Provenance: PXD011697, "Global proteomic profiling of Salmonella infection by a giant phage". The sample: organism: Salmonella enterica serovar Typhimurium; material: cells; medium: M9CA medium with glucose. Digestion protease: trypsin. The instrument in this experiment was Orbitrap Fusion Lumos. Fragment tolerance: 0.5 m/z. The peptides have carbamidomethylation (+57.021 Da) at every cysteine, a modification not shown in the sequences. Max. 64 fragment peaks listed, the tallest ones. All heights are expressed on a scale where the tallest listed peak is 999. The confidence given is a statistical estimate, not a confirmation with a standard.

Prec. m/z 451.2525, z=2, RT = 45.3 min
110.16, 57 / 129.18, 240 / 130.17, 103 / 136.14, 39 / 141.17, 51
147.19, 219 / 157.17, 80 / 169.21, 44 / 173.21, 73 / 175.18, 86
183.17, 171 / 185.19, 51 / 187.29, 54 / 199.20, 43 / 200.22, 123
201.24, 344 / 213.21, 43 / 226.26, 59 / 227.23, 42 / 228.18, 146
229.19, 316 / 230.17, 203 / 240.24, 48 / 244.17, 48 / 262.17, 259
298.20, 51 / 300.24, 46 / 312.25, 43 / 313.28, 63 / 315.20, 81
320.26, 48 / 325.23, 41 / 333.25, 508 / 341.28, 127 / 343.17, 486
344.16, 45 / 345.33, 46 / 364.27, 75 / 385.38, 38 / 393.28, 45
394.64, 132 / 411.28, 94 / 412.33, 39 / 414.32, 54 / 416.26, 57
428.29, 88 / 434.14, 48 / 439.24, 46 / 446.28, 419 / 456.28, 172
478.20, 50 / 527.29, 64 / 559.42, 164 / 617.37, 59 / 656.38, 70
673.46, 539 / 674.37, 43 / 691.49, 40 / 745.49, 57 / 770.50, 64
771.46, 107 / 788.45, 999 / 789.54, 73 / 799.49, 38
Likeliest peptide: IDNLLADK - 0.99
Calculated mass: 900.4916 Da
Precursor error: -1.3 ppm
Intensity explained: 67%
Backbone bonds with an ion: 7 of 7
Neutral mass: 900.490 Da
Residues whose order the peaks leave open: none
Ions assigned:
m/z 788.45: y7
m/z 673.46: y6
m/z 333.25: y3
m/z 343.17: b3
m/z 446.28: y4
m/z 201.24: a2
m/z 229.19: b2
m/z 262.17: y2
m/z 129.18: y1-H2O
m/z 147.19: y1
m/z 456.28: b4
m/z 559.42: y5
m/z 394.64: y7 2+
m/z 771.46: y7-NH3
m/z 428.29: y4-H2O or a4
m/z 315.20: a3 or y3-H2O
m/z 789.54: y7 isotope
m/z 656.38: y6-NH3
m/z 770.50: y7-H2O
m/z 244.17: y2-H2O
m/z 439.24: b4-NH3
m/z 674.37: y6 isotope
m/z 325.23: b3-H2O